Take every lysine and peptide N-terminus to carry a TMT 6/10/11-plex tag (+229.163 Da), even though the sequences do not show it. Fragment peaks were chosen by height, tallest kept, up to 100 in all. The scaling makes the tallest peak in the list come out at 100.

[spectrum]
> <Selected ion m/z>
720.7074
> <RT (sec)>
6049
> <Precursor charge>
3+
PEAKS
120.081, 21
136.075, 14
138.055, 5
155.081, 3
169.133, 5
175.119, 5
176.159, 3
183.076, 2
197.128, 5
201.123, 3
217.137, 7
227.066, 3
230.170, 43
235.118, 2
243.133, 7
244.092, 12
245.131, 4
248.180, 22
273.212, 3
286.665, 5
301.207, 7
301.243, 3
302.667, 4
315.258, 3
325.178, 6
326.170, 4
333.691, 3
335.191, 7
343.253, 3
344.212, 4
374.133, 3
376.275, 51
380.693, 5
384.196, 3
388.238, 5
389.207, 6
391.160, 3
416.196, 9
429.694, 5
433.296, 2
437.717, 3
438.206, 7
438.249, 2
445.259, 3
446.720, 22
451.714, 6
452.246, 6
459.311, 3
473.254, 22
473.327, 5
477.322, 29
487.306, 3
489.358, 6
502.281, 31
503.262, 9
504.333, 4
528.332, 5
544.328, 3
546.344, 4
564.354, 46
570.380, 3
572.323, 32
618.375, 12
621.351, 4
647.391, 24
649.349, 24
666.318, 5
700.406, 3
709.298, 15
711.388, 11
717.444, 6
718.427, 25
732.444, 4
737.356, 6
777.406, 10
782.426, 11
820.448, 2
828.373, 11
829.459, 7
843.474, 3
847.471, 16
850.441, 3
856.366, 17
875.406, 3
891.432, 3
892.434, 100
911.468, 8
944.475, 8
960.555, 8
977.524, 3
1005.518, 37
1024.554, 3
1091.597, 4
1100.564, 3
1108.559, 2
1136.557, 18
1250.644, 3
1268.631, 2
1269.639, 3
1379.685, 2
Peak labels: 376.275 (y1 +K); 477.322 (y2 +T); 564.354 (y3 +S); 711.388 (y4 +M(+15.99)); 782.426 (y5 +A); 911.468 (y6 +E); 1024.554 (y7 +L); 301.207 (b1 +A); 388.238 (b2 +S); 502.281 (b3 +N); 649.349 (b4 +F); 777.406 (b5 +Q); 892.434 (b6 +D); 1005.518 (b7 +L); 1136.557 (b8 +M); 459.311 (y2-H2O); 546.344 (y3-H2O); 647.391 (y4-CH4SO); 718.427 (y5-CH4SO); 847.471 (y6-CH4SO); 960.555 (y7-CH4SO); 1091.597 (y8-CH4SO); 875.406 (b6-NH3); 273.212 (a1); 621.351 (a4); 977.524 (a7); 1108.559 (a8); 217.137 (int. LM-CO); 243.133 (int. LE); 244.092 (int. QD); 245.131 (int. LM); 391.160 (int. FQD); 120.081 (imm. F); 230.170 (whole tag)
Match: ASNFQDLMLEAM(+15.99)STK [firm]
Formula: C87[13C]8H156N20[15N]2O30S2; Calculated mass: 2159.1008 Da; Precursor mass error: -0.2 ppm; Intensity explained: 59%; Bonds covered: 14 of 14; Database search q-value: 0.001; Protein match: SAM50-like protein CG7639 (CG7639, Q9V784); Organism: Drosophila melanogaster; Order not fixed by the main ion series: none

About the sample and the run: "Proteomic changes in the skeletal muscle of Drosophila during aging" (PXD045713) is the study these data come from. The material is from Drosophila melanogaster. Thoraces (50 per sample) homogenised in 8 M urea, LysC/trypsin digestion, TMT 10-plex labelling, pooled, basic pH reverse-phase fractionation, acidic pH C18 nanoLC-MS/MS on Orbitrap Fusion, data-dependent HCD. Enzyme: trypsin. Acquisition details: instrument Orbitrap Fusion, fragmentation HCD.